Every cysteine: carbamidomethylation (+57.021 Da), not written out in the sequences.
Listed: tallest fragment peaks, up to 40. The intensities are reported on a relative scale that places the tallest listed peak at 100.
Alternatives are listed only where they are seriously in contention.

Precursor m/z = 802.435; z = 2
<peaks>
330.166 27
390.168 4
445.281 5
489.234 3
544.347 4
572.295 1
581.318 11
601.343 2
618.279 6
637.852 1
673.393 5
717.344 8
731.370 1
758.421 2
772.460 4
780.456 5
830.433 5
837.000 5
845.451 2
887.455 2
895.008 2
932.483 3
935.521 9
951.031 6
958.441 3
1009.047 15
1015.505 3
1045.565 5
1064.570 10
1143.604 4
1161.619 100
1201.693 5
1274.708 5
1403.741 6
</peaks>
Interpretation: SIEIPEYVEVLGQK - 99%
Modified residues: none
Molecular formula: C73H118N16O24
Explained intensity: 76%
Neutral mass: 1602.855 Da
Termini: one end was not made by the enzyme
Identified fragments:
<peaks>
330.166 27 b(3)
390.168 4 int. PEY
445.281 5 y(4)
489.234 3 int. PEYV
544.347 4 y(5)
572.295 1 n/a
581.318 11 y(10)^2
601.343 2 n/a
618.279 6 int. PEYVE
637.852 1 y(11)^2
673.393 5 y(6)
717.344 8 int. PEYVEV
731.370 1 n/a
758.421 2 n/a
772.460 4 y(7)
780.456 5 n/a
830.433 5 n/a
837.000 5 n/a
845.451 2 n/a
887.455 2 n/a
895.008 2 n/a
932.483 3 n/a
935.521 9 y(8)
951.031 6 n/a
958.441 3 n/a
1009.047 15 n/a
1015.505 3 n/a
1045.565 5 n/a
1064.570 10 y(9)
1143.604 4 y(10)-18
1161.619 100 y(10)
1201.693 5 n/a
1274.708 5 y(11)
1403.741 6 y(12)
</peaks>

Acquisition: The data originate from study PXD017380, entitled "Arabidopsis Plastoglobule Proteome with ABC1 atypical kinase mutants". The sample was prepared from Arabidopsis thaliana. Conditions of this sample: strain: Col-0; time: 2.5 weeks growth; medium: soil, 16 hour photoperiod. enzyme=trypsin. The data come from Q Exactive.